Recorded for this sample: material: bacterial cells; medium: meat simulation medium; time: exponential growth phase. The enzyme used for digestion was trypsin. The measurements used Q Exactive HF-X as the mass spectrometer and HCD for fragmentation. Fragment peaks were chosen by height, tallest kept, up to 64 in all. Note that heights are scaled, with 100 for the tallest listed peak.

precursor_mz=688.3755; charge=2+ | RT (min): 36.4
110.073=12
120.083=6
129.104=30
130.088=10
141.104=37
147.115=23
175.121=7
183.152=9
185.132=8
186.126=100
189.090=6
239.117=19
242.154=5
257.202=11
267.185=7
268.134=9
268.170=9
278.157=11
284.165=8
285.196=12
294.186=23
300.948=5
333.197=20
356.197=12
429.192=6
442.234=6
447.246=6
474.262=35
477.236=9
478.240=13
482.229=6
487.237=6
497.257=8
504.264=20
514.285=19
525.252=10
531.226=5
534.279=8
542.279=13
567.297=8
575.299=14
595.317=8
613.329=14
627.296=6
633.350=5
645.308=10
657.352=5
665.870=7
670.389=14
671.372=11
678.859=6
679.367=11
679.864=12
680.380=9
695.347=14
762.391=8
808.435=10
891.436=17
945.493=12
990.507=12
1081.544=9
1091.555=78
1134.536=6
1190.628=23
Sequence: (+57.02)-KVTVEEVNAAMK
Assignment confidence: leaning
Runners-up: K(+57.02)VTVEEVNAAMK (doubtful)
Measured neutral mass: 1374.736 Da
Peak assignments (best match):
129.104	y1-H2O
130.088	y1-NH3
147.115	y1
186.126	b1
257.202	a2
267.185	b2-H2O
268.170	b2-NH3
278.157	y2
285.196	b2
356.197	int VNAA
514.285	b9^2+
534.279	y5
633.350	y6
679.367	prec-H2O^2+
679.864	prec-NH3^2+
762.391	y7
891.436	y8
990.507	y9
1091.555	y10
1190.628	y11